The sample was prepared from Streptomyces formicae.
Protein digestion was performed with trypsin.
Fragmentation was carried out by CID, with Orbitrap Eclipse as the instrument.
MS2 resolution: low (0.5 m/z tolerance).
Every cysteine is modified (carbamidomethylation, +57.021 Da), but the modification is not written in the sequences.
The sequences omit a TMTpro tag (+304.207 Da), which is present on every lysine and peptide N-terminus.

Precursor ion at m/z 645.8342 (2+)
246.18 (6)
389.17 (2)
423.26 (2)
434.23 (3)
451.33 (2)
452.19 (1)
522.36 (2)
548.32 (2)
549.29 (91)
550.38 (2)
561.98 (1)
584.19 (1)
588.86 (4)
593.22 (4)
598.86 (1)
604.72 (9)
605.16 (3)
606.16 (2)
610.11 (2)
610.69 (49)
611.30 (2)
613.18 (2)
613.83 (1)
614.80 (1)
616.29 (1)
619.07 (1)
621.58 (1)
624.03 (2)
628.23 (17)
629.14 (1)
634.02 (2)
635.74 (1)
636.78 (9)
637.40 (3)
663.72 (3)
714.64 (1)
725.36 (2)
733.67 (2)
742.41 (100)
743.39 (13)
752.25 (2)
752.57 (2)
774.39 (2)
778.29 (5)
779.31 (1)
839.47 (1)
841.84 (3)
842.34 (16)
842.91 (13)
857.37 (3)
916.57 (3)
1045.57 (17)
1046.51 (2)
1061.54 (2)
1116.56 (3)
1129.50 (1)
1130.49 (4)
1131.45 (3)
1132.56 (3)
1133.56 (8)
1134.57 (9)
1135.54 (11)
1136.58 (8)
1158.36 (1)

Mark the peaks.
mz,ion
246.18,y2 +AR
742.41,y7
857.37,y8 +D
434.23,b1 +E
549.29,b2 +D
916.57,b6
1045.57,b7 +E
1116.56,b8 +A
628.23,y6-NH3 or b3-H2O
636.78,precursor-H2O++
550.38,b2 isotope
743.39,y7 isotope
1046.51,b7 isotope

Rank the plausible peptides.
EDPQAAEAR (0.99)